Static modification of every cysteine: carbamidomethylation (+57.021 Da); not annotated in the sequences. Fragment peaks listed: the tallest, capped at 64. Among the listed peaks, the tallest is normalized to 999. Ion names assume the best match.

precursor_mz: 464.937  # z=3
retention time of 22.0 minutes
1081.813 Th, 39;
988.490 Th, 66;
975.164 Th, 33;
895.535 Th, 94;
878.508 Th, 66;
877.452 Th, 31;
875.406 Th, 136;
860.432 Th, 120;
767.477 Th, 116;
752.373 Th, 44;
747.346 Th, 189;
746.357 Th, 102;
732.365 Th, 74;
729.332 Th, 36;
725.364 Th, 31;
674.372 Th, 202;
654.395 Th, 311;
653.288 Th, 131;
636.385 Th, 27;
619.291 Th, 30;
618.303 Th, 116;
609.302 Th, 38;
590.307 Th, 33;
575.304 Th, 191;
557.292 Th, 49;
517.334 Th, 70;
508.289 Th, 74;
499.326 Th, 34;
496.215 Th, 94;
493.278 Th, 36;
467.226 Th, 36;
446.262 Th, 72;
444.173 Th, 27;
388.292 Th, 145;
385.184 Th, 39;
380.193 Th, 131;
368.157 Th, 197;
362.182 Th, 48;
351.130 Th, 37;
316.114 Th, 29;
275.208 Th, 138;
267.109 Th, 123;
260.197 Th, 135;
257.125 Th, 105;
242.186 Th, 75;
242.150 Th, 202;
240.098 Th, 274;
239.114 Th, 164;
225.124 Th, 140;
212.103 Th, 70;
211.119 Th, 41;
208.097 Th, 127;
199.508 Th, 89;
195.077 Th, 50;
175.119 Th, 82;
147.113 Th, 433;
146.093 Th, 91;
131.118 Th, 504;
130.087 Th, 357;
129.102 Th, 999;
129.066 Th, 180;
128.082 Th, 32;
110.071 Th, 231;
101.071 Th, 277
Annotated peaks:
* 147.113 = y1
* 275.208 = y2
* 388.292 = y3
* 517.334 = y4
* 654.395 = y5
* 767.477 = y6
* 895.535 = y7
* 242.150 = b2
* 129.102 = y1-H2O
* 130.087 = y1-NH3
* 499.326 = y4-H2O
* 636.385 = y5-H2O
* 878.508 = y7-NH3
* 225.124 = b2-NH3
* 609.302 = b5-NH3
* 988.490 = b8-NH3
* 362.182 = internal-LHE-H2O
* 380.193 = internal-LHE
* 385.184 = internal-QQQ
* 493.278 = internal-LHEL
* 508.289 = internal-HELK
* 101.071 = Q immonium
* 110.071 = H immonium
Best match: LQQQQLHELKK
Match confidence: 0.99
Modifications: none | Chemical formula: C61H105N19O18 | Monoisotopic mass: 1391.7885 Da | Bond coverage: 8 of 10 | From protein: ATP synthase F1 subunit epsilon (G4VN13) | Species: Schistosoma mansoni | Stretches of unproven order: L1-Q2

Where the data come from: In terms of species, the sample is from Schistosoma mansoni. Adult worms perfused from mice at 45 days, fixed in RNAlater, microdissected; sonicated, RapiGest denaturation, reduction/alkylation, trypsin digestion; nano-LC-MS/MS DDA on Q Exactive HF, Orbitrap Fusion (CID/HCD) or Q Exactive (geLC). Sample details: material: esophageal fragment; time: adult, 45 days after mouse infection. For digestion, trypsin was used.